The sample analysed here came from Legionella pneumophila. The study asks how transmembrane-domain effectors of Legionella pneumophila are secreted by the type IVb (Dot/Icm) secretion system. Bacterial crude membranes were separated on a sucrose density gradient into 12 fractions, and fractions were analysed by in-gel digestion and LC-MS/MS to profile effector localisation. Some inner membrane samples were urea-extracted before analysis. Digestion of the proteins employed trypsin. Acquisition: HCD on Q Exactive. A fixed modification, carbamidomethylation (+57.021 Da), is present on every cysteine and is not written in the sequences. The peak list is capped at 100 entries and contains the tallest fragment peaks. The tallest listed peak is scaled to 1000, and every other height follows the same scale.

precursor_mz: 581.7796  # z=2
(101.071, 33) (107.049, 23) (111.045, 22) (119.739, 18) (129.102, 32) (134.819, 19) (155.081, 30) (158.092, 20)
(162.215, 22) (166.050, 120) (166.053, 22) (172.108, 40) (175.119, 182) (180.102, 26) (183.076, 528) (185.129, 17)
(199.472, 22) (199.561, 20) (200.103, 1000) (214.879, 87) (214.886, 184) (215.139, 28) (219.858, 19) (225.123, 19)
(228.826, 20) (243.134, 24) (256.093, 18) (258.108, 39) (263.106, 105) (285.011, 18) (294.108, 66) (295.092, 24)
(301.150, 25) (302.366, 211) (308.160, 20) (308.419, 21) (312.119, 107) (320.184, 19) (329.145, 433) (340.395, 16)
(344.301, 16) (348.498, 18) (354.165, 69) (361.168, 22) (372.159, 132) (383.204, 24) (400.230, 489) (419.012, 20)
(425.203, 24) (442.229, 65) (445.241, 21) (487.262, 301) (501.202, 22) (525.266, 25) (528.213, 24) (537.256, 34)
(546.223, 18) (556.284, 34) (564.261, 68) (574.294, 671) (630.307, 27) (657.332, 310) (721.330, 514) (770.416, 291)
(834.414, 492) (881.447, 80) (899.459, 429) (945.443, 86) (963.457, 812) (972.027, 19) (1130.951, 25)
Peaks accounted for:
- 175.119: y1 +R
- 400.230: y3 +PQ
- 487.262: y4 +S
- 574.294: y5 +S
- 721.330: y6 +M[Oxidation]
- 361.168: y6^2+
- 834.414: y7 +L
- 963.457: y8 +E
- 200.103: b2 +AQ
- 329.145: b3 +E
- 442.229: b4 +L
- 158.092: y1-NH3
- 383.204: y3-NH3
- 556.284: y5-H2O
- 657.332: y6-CH4SO
- 770.416: y7-CH4SO
- 899.459: y8-CH4SO
- 945.443: y8-H2O
- 537.256: y9-H2O^2+
- 183.076: b2-NH3
- 312.119: b3-NH3
- 425.203: b4-NH3
- 525.266: b5-CH4SO
- 172.108: a2
- 301.150: a3
- 215.139: EL-CO internal
- 225.123: EL-H2O internal
- 243.134: EL internal
- 258.108: QE internal
- 101.071: immonium Q
Candidate sequences:
* AQELM[Oxidation]SSPQR [0.99]
Monoisotopic mass: 1161.5448 Da
Intensity explained: 80%
Bonds covered: 7 of 9
From protein: Bifunctional protein PutA (putA, A0AAN5Q153)
Protein positions: 671-680
Organism: Legionella pneumophila